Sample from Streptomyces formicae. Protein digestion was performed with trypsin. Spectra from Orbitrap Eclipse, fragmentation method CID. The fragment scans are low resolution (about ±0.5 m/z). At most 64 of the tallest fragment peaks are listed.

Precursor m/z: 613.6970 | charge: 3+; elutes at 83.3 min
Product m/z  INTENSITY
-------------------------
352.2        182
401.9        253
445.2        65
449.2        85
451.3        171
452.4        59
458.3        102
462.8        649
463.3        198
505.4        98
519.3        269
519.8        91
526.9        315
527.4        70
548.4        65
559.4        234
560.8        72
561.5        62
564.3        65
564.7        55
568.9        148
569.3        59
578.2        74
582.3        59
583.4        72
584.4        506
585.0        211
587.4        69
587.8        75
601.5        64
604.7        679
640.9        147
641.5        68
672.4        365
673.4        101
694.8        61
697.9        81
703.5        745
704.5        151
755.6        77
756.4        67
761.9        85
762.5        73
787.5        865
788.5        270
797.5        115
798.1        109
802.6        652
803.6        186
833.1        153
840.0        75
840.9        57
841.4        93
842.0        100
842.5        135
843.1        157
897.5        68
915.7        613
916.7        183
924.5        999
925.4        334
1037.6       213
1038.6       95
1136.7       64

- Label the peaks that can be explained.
  445.2 y4, 559.4 y5 +N, 672.4 y6 +L, 787.5 y7 +D, 924.5 y8 +H, 462.8 y8(2+), 1037.6 y9 +L, 519.3 y9(2+), 1136.7 y10 +V, 568.9 y10(2+), 505.4 b2 +(tmtpro)-TV, 703.5 b4 +VV, 802.6 b5 +V, 401.9 b5(2+), 915.7 b6 +L, 526.9 b7(2+) +H, 584.4 b8(2+) +D, 640.9 b9(2+) +L, 697.9 b10(2+) +N, 761.9 b11(2+) +Q, 797.5 b12(2+) +A, 833.1 b13(2+) +A, 673.4 y6 M+1, 704.5 b4 M+1, 788.5 y7 M+1, 803.6 b5 M+1, 916.7 b6 M+1, 925.4 y8 M+1, 1038.6 y9 M+1

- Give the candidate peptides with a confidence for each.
  (tmtpro)-TVVVVLHDLNQAAR - 99%

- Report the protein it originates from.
  ABC-type Fe3+-siderophore transport system, ATPase component (KY5_3633, A0A291QAD3), residues 194 to 207.

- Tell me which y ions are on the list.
  y4, y5, y6, y7, y8, y9 and y10.

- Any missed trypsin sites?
  No.

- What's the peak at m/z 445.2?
  Peak m/z 445.2 -> y4: the last 4 residues (QAAR), charge 1+.